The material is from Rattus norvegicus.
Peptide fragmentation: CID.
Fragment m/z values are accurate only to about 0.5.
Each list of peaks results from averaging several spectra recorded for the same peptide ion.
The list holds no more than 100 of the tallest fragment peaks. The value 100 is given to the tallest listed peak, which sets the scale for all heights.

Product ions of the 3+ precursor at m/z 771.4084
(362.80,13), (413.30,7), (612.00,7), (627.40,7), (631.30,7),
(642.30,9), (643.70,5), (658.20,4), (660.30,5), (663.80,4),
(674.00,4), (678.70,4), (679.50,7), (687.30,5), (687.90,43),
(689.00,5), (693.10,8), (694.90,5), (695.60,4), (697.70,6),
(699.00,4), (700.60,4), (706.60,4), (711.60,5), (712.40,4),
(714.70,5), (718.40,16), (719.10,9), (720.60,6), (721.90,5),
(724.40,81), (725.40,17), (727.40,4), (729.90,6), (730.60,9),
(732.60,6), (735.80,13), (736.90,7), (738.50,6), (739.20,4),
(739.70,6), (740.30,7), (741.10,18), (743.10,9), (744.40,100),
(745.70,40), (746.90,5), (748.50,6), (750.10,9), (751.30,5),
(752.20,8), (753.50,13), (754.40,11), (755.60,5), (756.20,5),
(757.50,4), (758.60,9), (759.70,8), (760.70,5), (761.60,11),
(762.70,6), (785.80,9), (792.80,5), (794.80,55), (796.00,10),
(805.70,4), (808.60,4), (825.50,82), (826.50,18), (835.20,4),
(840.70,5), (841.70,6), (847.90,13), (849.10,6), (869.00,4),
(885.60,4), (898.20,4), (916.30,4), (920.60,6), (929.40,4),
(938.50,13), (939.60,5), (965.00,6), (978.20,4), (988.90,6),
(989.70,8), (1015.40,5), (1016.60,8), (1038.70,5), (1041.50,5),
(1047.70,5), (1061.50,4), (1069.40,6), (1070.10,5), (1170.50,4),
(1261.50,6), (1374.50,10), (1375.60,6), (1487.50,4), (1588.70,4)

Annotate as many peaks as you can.
y5 at 627.40, y6 at 724.40, y6++ at 362.80, y7 at 825.50, y8 at 938.50, y18++ at 1047.70, b8 at 929.40, b11 at 1261.50, b11++ at 631.30, b12 at 1374.50, b12++ at 687.90, b13++ at 744.40, b14 at 1588.70, b14++ at 794.80, b14-H2O++ at 785.80, a9 at 1016.60, b13-H2O++ or b13-NH3++ at 735.80, y6 isotope at 725.40, y7 isotope at 826.50, y8 isotope at 939.60, b12 isotope at 1375.60

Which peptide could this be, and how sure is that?
AFVFDVLHDGC[Carbamidomethyl]LITPPELLR
Estimated probability: 0.99

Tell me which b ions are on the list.
b8, b11, b12, b13 and b14.

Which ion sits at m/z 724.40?
m/z 724.40 is assigned as y6, that is, the last 6 residues (PPELLR), charge 1+.